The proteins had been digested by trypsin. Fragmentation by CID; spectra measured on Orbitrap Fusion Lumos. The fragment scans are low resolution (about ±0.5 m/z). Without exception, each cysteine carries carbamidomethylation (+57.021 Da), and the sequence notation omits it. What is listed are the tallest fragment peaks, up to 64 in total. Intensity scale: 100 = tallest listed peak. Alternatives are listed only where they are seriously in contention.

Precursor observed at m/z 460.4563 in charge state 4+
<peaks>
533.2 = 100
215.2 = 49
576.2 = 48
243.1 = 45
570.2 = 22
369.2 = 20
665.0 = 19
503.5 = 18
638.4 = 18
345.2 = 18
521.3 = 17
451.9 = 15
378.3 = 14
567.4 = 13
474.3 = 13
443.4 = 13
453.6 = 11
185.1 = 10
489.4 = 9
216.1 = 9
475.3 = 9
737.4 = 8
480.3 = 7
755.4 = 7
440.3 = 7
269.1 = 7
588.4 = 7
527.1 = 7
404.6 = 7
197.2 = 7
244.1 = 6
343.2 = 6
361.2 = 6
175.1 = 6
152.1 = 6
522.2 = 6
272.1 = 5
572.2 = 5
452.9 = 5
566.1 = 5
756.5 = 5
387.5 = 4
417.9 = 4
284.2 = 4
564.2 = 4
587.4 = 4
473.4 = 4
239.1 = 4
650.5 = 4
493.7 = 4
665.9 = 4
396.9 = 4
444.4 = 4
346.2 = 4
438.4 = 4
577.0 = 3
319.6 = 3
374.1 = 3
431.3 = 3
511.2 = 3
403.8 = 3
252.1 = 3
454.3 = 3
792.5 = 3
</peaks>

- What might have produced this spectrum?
  1) LEMHWHSYPHCWR, 0.99

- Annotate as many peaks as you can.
  175.1 is y1+, 215.2 is a2+, 243.1 is b2+, 361.2 is y2+, 374.1 is b3+, 378.3 is y5++, 489.4 is y10+++, 503.5 is y7++, 511.2 is b4+, 521.3 is y3+, 522.2 is y3+ 13C, 533.2 is y11+++, 576.2 is y12+++, 665.0 is y9++, 737.4 is y5-H2O+, 755.4 is y5+, 756.5 is y5+ 13C